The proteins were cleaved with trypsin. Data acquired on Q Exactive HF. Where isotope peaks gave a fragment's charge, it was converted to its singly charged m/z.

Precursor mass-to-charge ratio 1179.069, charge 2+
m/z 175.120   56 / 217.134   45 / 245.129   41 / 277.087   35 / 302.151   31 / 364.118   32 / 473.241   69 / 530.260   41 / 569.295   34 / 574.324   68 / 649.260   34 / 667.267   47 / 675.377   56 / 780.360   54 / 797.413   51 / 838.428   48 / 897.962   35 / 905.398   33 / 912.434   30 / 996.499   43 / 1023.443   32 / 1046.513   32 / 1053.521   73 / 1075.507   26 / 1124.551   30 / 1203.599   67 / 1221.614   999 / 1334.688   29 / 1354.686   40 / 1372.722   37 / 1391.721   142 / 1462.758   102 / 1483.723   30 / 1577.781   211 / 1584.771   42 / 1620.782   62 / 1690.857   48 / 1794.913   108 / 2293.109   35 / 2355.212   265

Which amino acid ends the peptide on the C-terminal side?
Lysine [K].

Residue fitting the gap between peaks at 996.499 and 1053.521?
For a gap of 57.022, the match is glycine (G), with residue mass 57.021.

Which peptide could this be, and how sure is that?
1. SDYGPFIDAGIPAGGTYTGAEGLK: 0.99

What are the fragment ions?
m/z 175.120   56 none / 217.134   45 int(PF-CO) / 245.129   41 int(PF) / 277.087   35 none / 302.151   31 int(GPF) / 364.118   32 none / 473.241   69 int(PFID) / 530.260   41 none / 569.295   34 none / 574.324   68 y6 / 649.260   34 b6-H2O / 667.267   47 b6 / 675.377   56 y7 / 780.360   54 b7 / 797.413   51 none / 838.428   48 y8 / 897.962   35 none / 905.398   33 none / 912.434   30 none / 996.499   43 y10 / 1023.443   32 b10 / 1046.513   32 none / 1053.521   73 y11 / 1075.507   26 none / 1124.551   30 y12 / 1203.599   67 y13-H2O / 1221.614   999 y13 / 1334.688   29 y14 / 1354.686   40 none / 1372.722   37 none / 1391.721   142 y15 / 1462.758   102 y16 / 1483.723   30 none / 1577.781   211 y17 / 1584.771   42 none / 1620.782   62 none / 1690.857   48 y18 / 1794.913   108 none / 2293.109   35 none / 2355.212   265 none

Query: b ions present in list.
b6, b7 and b10.